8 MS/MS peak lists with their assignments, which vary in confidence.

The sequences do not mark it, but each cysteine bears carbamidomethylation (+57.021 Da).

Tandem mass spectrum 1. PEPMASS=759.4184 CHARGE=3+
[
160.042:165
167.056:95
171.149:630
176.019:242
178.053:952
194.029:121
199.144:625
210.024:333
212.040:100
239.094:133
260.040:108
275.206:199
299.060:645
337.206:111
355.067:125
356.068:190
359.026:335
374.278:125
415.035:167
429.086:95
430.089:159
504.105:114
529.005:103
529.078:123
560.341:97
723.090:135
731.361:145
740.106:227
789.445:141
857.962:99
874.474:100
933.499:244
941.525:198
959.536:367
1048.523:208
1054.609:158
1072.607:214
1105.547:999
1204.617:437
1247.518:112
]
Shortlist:
1. VVLTKETSTIVGDGSTQDAVKK | 0.90
Peak assignments: 171.149 = a2 | 199.144 = b2 | 275.206 = y2 | 374.278 = y3 | 560.341 = y5 | 789.445 = y7 | 933.499 = y9 | 941.525 = b9-H2O | 959.536 = b9 | 1048.523 = y10 | 1054.609 = b10-H2O | 1072.607 = b10 | 1105.547 = y11 | 1204.617 = y12

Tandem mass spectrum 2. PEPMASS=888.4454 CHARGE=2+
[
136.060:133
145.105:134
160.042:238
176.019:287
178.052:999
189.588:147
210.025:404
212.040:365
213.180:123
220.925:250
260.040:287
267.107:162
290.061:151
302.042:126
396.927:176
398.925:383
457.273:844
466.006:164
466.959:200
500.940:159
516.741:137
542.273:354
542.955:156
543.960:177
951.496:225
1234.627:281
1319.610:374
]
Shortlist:
1. KFEHPWPANPDPNVK | 0.60
Peak assignments: 457.273 = y4 | 542.273 = b4 | 951.496 = y9 | 1234.627 = y11 | 1319.610 = b11

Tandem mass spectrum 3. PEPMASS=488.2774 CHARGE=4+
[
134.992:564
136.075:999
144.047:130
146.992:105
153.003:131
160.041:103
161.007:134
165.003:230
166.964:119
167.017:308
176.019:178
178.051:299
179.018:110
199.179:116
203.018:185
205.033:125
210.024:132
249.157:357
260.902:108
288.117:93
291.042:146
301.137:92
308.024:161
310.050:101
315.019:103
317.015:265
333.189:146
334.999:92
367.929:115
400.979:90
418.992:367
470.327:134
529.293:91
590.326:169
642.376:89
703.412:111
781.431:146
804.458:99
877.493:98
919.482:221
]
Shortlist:
1. YLIKTGELIDTIEKWK | 0.90
Peak assignments: 136.075 = immonium Y | 249.157 = a2 | 288.117 = int. TGE | 333.189 = y2 | 590.326 = y4 | 703.412 = y5 | 804.458 = y6 | 919.482 = y7

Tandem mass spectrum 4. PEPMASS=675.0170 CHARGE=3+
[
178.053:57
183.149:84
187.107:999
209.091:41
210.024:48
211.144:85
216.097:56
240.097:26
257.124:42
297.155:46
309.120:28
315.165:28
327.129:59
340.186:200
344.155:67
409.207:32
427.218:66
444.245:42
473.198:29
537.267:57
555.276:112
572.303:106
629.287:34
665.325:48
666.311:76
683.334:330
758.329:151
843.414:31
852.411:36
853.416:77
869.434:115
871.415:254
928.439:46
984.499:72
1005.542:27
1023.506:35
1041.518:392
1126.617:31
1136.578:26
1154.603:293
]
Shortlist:
1. KAEAGGDELLGLPLESQQPA | 0.90
Peak assignments: 183.149 = int. LP-CO | 187.107 = y2 | 211.144 = int. LP | 216.097 = int. SQ | 257.124 = int. QQ | 297.155 = y3-H2O | 315.165 = y3 | 340.186 = int. PLE | 344.155 = int. SQQ | 427.218 = int. PLES | 473.198 = int. ESQQ | 555.276 = int. PLESQ | 629.287 = b7 | 683.334 = int. PLESQQ | 758.329 = b8 | 843.414 = a9 | 852.411 = y8-NH3 | 869.434 = y8 | 871.415 = b9 | 984.499 = b10 | 1023.506 = b11-H2O | 1041.518 = b11 | 1154.603 = b12

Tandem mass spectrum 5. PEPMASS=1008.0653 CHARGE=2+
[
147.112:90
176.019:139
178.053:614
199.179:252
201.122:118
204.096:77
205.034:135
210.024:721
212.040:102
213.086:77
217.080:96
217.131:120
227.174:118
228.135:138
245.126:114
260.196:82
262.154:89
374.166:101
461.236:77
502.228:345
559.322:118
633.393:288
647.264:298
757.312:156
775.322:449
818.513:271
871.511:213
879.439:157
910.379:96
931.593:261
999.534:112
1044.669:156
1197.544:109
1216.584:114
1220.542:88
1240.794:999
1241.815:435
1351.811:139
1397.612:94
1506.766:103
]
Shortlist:
1. TGDPFEQPVIIGKPYILK | 0.99
Peak assignments: 147.112 = y1 | 199.179 = int. II-CO | 213.086 = int. DP | 217.131 = int. PF-CO | 227.174 = int. II | 245.126 = int. PF | 260.196 = y2 | 374.166 = int. PFE | 502.228 = int. PFEQ | 633.393 = y5 | 647.264 = b6 | 757.312 = b7-H2O | 775.322 = b7 | 818.513 = y7 | 871.511 = y15++ | 931.593 = y8 | 1044.669 = y9 | 1240.794 = y11

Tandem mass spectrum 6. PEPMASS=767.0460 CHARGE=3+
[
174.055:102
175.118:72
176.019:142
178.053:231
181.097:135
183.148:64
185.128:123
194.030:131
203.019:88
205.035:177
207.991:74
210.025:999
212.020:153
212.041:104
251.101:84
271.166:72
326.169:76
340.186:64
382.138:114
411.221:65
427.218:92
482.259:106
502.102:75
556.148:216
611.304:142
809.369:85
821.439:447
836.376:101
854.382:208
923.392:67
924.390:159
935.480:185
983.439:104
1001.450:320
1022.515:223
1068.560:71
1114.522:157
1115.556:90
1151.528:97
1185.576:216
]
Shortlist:
1. TPLDPDASGFIYSNPIETSFK | 0.90
Peak assignments: 181.097 = b2-H2O | 251.101 = int. YS | 326.169 = int. PLD | 340.186 = int. PIE | 411.221 = y7++ | 427.218 = b4 | 482.259 = y4 | 611.304 = y5 | 821.439 = y7 | 836.376 = b9-H2O | 854.382 = b9 | 935.480 = y8 | 983.439 = b10-H2O | 1001.450 = b10 | 1022.515 = y9 | 1114.522 = b11 | 1185.576 = y10

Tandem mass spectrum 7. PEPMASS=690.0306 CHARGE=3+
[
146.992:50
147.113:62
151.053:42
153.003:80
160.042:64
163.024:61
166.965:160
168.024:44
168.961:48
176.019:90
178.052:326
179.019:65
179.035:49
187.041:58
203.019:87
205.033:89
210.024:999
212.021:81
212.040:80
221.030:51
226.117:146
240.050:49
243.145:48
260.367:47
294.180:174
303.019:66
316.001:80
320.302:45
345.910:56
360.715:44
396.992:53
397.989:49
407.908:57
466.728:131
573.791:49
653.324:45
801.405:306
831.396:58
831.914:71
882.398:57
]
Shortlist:
1. [-17.0265]-QINKPRPVDDSDLEAIFK | 0.90
Peak assignments: 147.113 = y1 | 294.180 = y2 | 360.715 = b6++ | 573.791 = b10++ | 801.405 = y14++ | 831.396 = b15++

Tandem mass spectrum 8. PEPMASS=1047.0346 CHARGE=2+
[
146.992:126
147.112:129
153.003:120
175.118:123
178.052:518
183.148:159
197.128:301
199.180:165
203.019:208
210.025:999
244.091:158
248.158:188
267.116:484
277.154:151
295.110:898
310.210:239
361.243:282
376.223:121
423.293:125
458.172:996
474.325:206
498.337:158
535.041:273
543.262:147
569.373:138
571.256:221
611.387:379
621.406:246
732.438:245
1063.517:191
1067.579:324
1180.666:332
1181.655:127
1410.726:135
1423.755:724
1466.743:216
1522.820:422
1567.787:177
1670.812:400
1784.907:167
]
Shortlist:
1. YMYLVNELNNEVHILTK | 0.90
Peak assignments: 147.112 = y1 | 244.091 = int. NE | 248.158 = y2 | 267.116 = a2 | 277.154 = int. YL | 295.110 = b2 | 361.243 = y3 | 376.223 = int. YLV | 458.172 = b3 | 474.325 = y4 | 543.262 = a4 | 571.256 = b4 | 611.387 = y5 | 1067.579 = y9 | 1180.666 = y10 | 1423.755 = y12 | 1522.820 = y13

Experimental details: Species sampled: Arabidopsis thaliana. Peptides were generated by digestion with trypsin. Instrument for these spectra: Q Exactive.